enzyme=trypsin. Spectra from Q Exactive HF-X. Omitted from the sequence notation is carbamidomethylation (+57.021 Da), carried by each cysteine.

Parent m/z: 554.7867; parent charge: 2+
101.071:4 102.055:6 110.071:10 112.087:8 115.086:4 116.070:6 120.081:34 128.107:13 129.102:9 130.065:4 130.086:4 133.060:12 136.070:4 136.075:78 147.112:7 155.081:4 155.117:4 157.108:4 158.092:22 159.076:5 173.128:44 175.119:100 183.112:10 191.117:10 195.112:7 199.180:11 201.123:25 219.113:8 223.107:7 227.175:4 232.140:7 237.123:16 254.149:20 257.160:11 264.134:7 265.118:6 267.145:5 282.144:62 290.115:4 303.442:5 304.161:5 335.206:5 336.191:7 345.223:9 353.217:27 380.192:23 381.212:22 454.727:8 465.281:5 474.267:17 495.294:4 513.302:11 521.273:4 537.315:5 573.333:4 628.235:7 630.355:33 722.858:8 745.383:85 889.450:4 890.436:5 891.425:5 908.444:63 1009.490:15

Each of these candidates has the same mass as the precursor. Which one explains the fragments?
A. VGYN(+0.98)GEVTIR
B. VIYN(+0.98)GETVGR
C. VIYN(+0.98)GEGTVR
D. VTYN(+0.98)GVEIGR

VTYN(+0.98)GVEIGR, candidate D. Matched b and y ions: 2 for A, 3 for B, 2 for C and 11 for D.

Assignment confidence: 99%
What each peak is: y1 (175.119), y7 (745.383), Imm-Y (136.075), y8 (908.444), a2 (173.128), y6 (630.355), b2 (201.123), y1-NH3 (158.092), y4 (474.267), internal-TY-CO (237.123), y9 (1009.490), b2-H2O (183.112), y3 (345.223), y8 2+ (454.727), Imm-R-NH3 (112.087), y2 (232.140), a3 (336.191), internal-TY (265.118), Imm-E (102.055), y8-NH3 (891.425), y8-H2O (890.436), y5 (573.333), y1-H2O (157.108)